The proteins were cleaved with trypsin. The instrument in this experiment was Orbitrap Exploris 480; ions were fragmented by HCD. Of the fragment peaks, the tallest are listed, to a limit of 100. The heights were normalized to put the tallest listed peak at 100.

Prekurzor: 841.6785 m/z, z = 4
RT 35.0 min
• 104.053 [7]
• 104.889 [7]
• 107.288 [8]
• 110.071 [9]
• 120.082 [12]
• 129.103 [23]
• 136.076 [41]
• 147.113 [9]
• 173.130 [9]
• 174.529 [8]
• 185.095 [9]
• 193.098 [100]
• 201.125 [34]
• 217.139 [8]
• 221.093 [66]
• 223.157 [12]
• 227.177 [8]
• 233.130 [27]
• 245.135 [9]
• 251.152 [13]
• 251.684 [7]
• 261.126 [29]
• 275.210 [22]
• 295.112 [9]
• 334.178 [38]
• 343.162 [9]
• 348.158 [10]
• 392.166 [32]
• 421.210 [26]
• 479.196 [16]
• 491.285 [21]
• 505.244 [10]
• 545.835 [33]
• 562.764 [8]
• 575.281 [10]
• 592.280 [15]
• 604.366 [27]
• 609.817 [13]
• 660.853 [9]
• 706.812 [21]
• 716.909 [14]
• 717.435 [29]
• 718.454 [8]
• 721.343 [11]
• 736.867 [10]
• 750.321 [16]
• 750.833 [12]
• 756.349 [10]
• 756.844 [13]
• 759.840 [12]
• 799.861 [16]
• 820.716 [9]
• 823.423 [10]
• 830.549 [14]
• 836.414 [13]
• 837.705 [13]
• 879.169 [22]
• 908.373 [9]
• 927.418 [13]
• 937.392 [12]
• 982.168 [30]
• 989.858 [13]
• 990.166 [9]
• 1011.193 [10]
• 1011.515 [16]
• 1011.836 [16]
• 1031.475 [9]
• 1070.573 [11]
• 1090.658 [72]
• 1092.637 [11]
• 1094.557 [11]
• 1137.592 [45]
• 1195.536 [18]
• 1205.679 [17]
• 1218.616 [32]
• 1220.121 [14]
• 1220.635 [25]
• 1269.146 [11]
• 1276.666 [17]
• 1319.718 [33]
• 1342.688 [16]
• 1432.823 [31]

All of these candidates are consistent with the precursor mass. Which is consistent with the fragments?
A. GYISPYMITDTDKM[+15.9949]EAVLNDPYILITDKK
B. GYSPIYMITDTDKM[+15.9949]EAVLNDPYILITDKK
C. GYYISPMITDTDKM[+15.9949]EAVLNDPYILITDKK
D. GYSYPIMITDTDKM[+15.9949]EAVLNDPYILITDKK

Choice A, GYISPYMITDTDKM[+15.9949]EAVLNDPYILITDKK. Looking at matched b and y ions, we get 16 for A, 14 for B, 14 for C and 14 for D.

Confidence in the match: strong
Explained peaks: 104.053: M immonium | 129.103: y1-H2O | 136.076: Y immonium | 147.113: y1 | 193.098: a2 | 221.093: b2 | 275.210: y2 | 334.178: b3 | 343.162: int(LND) | 348.158: int(SPY) | 392.166: int(PYM) | 421.210: b4 | 479.196: int(SPYM) | 491.285: y4 | 545.835: y9²⁺ | 604.366: y5 | 716.909: y12²⁺ | 830.549: y7 | 1090.658: y9 | 1205.679: y10 | 1220.121: y21²⁺ | 1276.666: y22²⁺ | 1319.718: y11 | 1432.823: y12